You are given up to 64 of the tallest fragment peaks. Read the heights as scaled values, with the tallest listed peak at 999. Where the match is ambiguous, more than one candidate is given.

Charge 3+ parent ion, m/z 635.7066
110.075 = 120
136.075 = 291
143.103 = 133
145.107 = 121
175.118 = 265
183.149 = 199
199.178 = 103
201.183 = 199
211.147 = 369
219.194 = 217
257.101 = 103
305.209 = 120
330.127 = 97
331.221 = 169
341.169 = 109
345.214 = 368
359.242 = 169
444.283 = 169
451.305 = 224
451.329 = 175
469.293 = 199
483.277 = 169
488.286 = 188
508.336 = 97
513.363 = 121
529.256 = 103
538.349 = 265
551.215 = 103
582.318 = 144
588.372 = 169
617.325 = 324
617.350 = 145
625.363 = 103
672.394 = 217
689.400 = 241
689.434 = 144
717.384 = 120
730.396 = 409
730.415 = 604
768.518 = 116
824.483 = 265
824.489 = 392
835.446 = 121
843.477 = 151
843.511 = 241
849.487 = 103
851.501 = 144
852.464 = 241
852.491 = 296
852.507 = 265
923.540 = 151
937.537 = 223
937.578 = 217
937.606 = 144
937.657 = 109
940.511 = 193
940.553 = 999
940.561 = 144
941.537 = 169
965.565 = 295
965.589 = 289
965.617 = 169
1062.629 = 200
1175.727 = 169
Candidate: [+304.2054]-RVEYIPLLEEALR (99%)
Precursor mass error: -3.1 ppm
Intensity explained: 39%
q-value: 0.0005
From protein: Acyl-CoA synthetase short-chain family member 3, mitochondrial (ACSS3, A0ABI7XHX6)
Protein positions: 328-340
Precursor neutral mass: 1904.098 Da
Residues the ladder does not order: R1-E3, A11-L12
Identified fragments: {"y1 +R": 175.118, "y3 +AL": 359.242, "y4 +E": 488.286, "y5 +E": 617.325, "y6 +L": 730.415, "y7 +L": 843.477, "y8 +P": 940.553, "b3 +[+304.2054]-RVE": 689.434, "b3++": 345.214, "b4 +Y": 852.491, "b5 +I": 965.565, "b6 +P": 1062.629, "b7 +L": 1175.727, "b3-NH3": 672.394, "b4-NH3": 835.446, "a5": 937.578, "internal PLLEE": 582.318, "Imm-Y": 136.075}

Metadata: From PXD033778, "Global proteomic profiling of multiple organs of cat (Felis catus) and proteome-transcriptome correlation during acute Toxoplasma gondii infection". Biological source: Felis catus. Experimental condition: time: 7 days post-infection. Proteins were proteolysed with trypsin. Instrument for these spectra: TripleTOF 5600.